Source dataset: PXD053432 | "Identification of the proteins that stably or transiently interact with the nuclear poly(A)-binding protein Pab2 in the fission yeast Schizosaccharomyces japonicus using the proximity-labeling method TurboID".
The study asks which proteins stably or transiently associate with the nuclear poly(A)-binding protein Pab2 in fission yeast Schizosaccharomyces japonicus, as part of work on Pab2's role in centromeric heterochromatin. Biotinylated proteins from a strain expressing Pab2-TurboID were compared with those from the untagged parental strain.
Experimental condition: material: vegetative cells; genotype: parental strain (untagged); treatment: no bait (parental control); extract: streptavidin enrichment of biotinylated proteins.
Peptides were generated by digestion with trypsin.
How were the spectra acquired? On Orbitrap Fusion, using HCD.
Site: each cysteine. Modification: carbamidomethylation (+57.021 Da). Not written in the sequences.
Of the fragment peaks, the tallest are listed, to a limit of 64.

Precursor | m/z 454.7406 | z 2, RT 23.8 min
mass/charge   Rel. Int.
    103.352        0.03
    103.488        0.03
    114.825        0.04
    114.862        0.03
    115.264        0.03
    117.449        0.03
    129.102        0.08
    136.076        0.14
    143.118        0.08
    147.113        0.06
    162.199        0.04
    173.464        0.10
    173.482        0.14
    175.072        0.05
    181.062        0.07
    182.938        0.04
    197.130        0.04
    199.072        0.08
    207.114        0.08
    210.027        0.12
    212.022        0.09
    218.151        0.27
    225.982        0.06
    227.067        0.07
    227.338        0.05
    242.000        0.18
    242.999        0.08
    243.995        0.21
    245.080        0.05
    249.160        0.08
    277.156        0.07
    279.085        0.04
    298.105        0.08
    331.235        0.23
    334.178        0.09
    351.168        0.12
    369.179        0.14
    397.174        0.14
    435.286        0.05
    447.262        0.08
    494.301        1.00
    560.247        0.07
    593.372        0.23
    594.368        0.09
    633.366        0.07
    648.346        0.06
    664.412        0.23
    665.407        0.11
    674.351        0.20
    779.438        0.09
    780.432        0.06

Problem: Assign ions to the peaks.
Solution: 147.11 y1; 218.15 y2; 331.24 y3; 494.30 y4; 593.37 y5; 664.41 y6; 779.44 y7; 245.08 b2; 129.10 y1-H2O; 227.07 b2-H2O; 298.11 b3-H2O; 397.17 b4-H2O; 560.25 b5-H2O; 249.16 internal YL-CO; 277.16 internal YL; 334.18 internal AVY; 447.26 internal AVYL; 136.08 Y immonium

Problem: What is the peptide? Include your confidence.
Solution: EDAVYLAK
Estimated probability: 0.99

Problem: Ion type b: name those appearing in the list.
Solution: b2.

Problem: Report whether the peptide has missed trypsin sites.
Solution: No site was missed.